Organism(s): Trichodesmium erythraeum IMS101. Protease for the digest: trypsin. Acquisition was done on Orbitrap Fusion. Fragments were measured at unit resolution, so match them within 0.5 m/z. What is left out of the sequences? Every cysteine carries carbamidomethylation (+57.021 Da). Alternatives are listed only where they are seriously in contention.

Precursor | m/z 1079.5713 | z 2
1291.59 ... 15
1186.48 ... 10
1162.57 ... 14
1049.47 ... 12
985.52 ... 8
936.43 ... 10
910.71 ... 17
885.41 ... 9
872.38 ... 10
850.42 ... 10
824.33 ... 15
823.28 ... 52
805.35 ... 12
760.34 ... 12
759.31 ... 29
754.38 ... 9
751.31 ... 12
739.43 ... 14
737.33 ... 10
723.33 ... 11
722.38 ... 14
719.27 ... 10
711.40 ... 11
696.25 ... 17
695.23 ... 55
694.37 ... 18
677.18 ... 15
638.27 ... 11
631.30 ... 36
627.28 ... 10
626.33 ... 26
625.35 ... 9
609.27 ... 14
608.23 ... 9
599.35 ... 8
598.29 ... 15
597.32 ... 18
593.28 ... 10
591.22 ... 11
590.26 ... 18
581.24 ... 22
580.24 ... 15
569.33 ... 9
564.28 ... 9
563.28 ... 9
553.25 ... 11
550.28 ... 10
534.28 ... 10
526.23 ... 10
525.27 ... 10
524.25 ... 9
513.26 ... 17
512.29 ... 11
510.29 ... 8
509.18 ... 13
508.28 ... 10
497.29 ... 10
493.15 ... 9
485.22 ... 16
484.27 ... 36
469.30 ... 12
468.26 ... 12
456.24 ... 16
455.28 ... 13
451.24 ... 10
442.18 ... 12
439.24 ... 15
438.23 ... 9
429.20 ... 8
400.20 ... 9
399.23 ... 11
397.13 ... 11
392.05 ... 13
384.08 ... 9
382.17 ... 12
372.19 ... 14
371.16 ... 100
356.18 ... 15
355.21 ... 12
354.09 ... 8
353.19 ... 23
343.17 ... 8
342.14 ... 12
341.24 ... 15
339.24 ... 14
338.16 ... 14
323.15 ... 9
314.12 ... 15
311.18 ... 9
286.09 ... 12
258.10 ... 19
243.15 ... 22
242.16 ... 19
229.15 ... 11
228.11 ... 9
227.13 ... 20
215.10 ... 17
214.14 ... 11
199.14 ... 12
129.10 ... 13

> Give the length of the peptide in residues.
The peptide has 19 residues.

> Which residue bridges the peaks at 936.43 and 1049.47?
Spacing 113.04 -> leucine or isoleucine (L/I), residue mass 113.08.

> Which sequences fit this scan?
IEQILNGVELLLKPTDM(+15.99)ES
Confidence in the match: firm, 99%

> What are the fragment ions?
b(3) 371.16; y(6) 695.23; y(7) 823.28; b(4) 484.27; b(3)-H2O 353.19; b(2) 243.15; b(5) 597.32; b(6)-NH3 694.37; y(6) M+1 696.25; a(2) 215.10; a(4) 456.24; y(11) 1291.59; y(6)-H2O 677.18; b(5)-NH3 or y(5)-H2O 580.24; y(7) M+1 824.33; b(3) M+1 372.19; y(10) 1162.57; y(7)-H2O 805.35; y(3) 382.17; y(9) 1049.47; b(7)-NH3 751.31; b(6) 711.40; b(8)-NH3 850.42; y(8) 936.43; y(9)^2 525.27; a(5) 569.33

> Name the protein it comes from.
mRNA interferase (Tery_0630, Q118K2), residues 101 to 119.

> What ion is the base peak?
It is b(3) at m/z 371.16: the first 3 residues (IEQ), charge 1+.

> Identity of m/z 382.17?
m/z 382.17 is y(3): the last 3 residues (MES), charge 1+.

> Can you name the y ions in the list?
y3, y6, y7, y8, y9, y10 and y11.